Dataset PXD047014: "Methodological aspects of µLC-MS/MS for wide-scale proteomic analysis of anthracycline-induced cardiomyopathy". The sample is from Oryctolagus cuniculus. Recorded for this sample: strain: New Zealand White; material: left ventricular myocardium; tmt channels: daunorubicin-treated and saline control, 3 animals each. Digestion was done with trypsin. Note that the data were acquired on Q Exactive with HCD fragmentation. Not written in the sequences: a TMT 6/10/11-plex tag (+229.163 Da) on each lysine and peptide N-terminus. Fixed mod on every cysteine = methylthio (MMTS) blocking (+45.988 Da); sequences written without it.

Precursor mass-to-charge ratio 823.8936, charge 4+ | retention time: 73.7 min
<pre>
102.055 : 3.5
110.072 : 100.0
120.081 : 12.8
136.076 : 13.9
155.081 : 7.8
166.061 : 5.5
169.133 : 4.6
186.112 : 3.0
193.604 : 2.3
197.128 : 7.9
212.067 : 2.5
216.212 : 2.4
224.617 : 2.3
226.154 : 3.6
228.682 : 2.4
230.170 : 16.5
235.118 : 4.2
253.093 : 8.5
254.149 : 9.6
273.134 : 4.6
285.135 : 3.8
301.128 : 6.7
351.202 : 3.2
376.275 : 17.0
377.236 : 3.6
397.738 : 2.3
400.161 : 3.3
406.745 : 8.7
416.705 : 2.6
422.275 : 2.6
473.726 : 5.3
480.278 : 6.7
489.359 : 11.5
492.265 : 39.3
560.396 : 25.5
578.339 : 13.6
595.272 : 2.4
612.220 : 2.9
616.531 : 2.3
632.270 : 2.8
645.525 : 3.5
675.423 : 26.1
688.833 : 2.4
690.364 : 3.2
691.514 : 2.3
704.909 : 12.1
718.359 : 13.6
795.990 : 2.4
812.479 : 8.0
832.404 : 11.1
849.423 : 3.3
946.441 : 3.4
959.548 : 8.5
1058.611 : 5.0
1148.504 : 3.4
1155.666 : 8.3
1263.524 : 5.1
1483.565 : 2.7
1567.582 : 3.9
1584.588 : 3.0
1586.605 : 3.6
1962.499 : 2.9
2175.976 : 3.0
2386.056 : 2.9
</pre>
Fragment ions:
ion	m/z
imm(E)	102.055
imm(H)	110.072
imm(F)	120.081
imm(Y)	136.076
int(PG)	155.081
int(VP-CO)	169.133
int(VP)	197.128
intact tag	230.170
int(HP)	235.118
int(HD)	253.093
int(PGV)	254.149
int(YH-CO)	273.134
int(FH)	285.135
int(YH)	301.128
int(PGVP)	351.202
y1	376.275
b1	377.236
y5-H2O++	397.738
int(FHD)	400.161
y5++	406.745
y6++	480.278
y2	489.359
b2	492.265
y3	560.396
y8++	578.339
y4	675.423
a4	690.364
y11++	704.909
b4	718.359
y5	812.479
b5	832.404
b6	946.441
y6	959.548
y7	1058.611
b8	1148.504
y8	1155.666
b9	1263.524
b11	1483.565
b12-NH3	1567.582
Candidates:
1. FDPENNSDDACTYHPGVPVFHDALK: 99%
Calculated mass: 3291.5371 Da | Mass error: +2.5 ppm | Intensity explained: 86% | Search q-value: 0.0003 | From protein: Cysteine and histidine-rich domain-containing protein 1 (CHORDC1, G1T6T5) | Position in protein: 14-38 | Protein's organism: Oryctolagus cuniculus | Neutral mass: 3291.545 Da | Stretches of unproven order: P3-E4, S7-D8, A10-C11, T12-H14, P15-V17